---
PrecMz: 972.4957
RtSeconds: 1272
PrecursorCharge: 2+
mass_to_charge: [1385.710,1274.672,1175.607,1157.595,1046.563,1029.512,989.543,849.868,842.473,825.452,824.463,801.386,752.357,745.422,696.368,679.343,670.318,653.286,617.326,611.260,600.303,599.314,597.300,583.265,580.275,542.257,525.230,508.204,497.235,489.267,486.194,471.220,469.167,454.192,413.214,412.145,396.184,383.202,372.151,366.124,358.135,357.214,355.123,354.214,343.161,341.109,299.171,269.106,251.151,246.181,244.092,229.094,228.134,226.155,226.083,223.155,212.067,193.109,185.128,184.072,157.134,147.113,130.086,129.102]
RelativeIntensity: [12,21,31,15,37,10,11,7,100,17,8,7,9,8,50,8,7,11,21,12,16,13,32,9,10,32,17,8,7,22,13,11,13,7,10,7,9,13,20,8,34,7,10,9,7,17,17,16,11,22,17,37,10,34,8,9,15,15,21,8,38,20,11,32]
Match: AINNEQVEGFPKQNEVK (0.99)
Molecular formula: C84H134N24O29 | Calculated monoisotopic mass: 1942.9749 Da | Explained intensity: 79% | Bond coverage: 14 of 16 | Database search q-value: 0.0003 | Neutral mass: 1942.977 Da
Fragment annotation:
y1 +K: 147.113
y2 +V: 246.181
y4 +NE: 489.267
y5 +Q: 617.326
y6 +K: 745.422
y7 +P: 842.473
y8 +F: 989.543
y9 +G: 1046.563
y10 +E: 1175.607
y11 +V: 1274.672
b2 +AI: 185.128
b3 +N: 299.171
b4 +N: 413.214
b5 +E: 542.257
b6 +Q: 670.318
y1-H2O: 129.102
y1-NH3: 130.086
y3-H2O: 357.214
y5-H2O: 599.314
y5-NH3: 600.303
y7-H2O: 824.463
y7-NH3: 825.452
y10-H2O: 1157.595
y12-NH3: 1385.710
b4-NH3: 396.184
b5-NH3: 525.230
b6-NH3: 653.286
b7-NH3: 752.357
a2: 157.134
internal-NE-H2O: 226.083
internal-PK: 226.155
internal-IN: 228.134
internal-NN: 229.094
internal-NE: 244.092
internal-NEV: 343.161
internal-PKQ: 354.214
internal-NNE: 358.135
internal-NEQ: 372.151
internal-INNE: 471.220
internal-NNEQ: 486.194
internal-PKQNE: 597.300
internal-PKQNEV: 696.368

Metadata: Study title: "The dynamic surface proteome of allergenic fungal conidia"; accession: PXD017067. The study profiles surface-exposed and secreted proteins of allergenic fungal conidia by trypsin shaving, comparing the Aspergillus fumigatus surface proteome across growth temperatures and germination stages, and extends the comparison to Alternaria alternata, Penicillium rubens and Cladosporium herbarum. Live conidia washed in ammonium bicarbonate, shaved with trypsin for 5 min, filtered and dried; secreted proteins purified by C4 SPE and digested. Nano-RSLC C18 reversed-phase, Q Exactive Plus/HF, positive mode, Top10 DDA with HCD. Enzyme used for proteolysis: trypsin.